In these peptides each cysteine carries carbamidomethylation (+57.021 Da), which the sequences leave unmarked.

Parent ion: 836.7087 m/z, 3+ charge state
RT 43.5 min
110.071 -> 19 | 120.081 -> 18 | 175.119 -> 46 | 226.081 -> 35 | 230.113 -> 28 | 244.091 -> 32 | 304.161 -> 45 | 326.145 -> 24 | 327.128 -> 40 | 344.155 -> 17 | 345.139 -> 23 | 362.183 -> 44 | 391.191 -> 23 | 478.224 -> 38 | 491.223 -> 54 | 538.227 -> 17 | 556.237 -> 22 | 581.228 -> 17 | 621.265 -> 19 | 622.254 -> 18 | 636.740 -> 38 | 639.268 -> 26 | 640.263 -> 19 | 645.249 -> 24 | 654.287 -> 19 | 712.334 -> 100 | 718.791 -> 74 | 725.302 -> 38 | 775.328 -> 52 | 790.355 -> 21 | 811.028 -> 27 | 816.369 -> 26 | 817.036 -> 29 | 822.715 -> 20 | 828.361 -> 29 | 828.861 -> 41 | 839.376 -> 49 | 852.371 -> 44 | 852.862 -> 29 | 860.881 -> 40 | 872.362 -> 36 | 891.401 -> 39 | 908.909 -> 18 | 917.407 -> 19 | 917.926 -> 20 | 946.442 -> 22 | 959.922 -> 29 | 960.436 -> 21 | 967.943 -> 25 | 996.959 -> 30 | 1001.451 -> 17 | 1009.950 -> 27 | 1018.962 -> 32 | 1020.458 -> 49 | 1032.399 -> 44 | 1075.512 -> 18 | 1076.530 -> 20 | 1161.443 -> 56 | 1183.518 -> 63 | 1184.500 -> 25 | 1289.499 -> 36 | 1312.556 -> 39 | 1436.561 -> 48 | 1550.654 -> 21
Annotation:
* 110.071 = imm. H
* 120.081 = imm. F
* 175.119 = y1+
* 226.081 = b2-H2O+
* 230.113 = int(TQ)
* 244.091 = b2+
* 326.145 = int(HST)
* 327.128 = b3-H2O+
* 344.155 = int(NTQ)
* 345.139 = b3+
* 391.191 = y3+
* 478.224 = y4+
* 538.227 = int(PHSTD)
* 556.237 = b5-H2O+
* 581.228 = y9++
* 636.740 = y10-NH3++
* 645.249 = y10++
* 712.334 = y6+
* 718.791 = y11++
* 775.328 = y12++
* 852.371 = y13-NH3++
* 860.881 = y13++
* 872.362 = y7+
* 908.909 = y14-NH3++
* 917.407 = y14++
* 967.943 = y15++
* 1009.950 = y16-NH3++
* 1032.399 = y8+
* 1161.443 = y9+
* 1289.499 = y10+
* 1436.561 = y11+
Peptide call: ENTQTTIK(carb)LFQECCPHSTDR (0.90)
Modified residues: carbamylation on K8; Elemental formula: C102H162N32O38S2; Cleavages seen: 15 of 19; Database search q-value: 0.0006; Species: Homo sapiens; Neutral mass: 2507.104 Da

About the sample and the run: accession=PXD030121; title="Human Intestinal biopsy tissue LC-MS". Sample species: Homo sapiens. Proteomic analysis of colon biopsy tissue from ulcerative colitis patients, comparing responders and non-responders to infliximab, and severe versus mild disease without infliximab history. The aim is to identify candidate drug targets and predictors of non-response to infliximab. Sample conditions: material: colon biopsy tissue; clinical group: severe ulcerative colitis; treatment: none (no infliximab history). Protease for the digest: trypsin. Spectra were acquired by HCD fragmentation; the instrument was Orbitrap Exploris 480.